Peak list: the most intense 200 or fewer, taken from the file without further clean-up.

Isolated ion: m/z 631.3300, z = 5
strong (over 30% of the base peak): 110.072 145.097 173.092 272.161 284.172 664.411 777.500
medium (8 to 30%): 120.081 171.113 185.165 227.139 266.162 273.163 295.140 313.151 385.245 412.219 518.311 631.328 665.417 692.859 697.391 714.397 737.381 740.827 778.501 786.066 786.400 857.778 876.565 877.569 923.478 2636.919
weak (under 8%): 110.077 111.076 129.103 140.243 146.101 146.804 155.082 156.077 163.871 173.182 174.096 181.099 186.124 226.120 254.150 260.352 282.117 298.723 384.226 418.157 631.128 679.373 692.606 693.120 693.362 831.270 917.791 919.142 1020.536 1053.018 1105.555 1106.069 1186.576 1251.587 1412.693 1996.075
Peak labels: 110.072 (Imm-H), 111.076 (Imm-H 13C), 120.081 (Imm-F), 129.103 (y1-H2O), 145.097 (a2), 146.101 (a2 13C), 155.082 (b2-H2O), 171.113 (int AV), 173.092 (b2), 174.096 (b2 13C), 254.150 (b3-H2O), 266.162 (y2-H2O), 272.161 (b3), 273.163 (b3 13C), 284.172 (y2), 295.140 (int PTN-H2O), 313.151 (int PTN), 385.245 (b4), 412.219 (int PTNV), 518.311 (int PGLIH), 631.328 (parent^5), 664.411 (y6), 665.417 (y6 13C), 679.373 (b7-H2O), 697.391 (b7), 714.397 (y13++), 737.381 (y20+++), 777.500 (y7), 778.501 (y7 13C), 876.565 (y8), 877.569 (y8 13C), 923.478 (y25+++), 1105.555 (y20++)
Best candidate: TAVIPTNVFGPHDNFN(deam)IEDGHVLPGLIHK, 55%; TAVIPTNVFGPHDN(deam)FNIEDGHVLPGLIHK, 35%
From protein: GDP-L-fucose synthase (GFUS, Q13630)

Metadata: Derived from Homo sapiens. The experiment used HCD for fragmentation.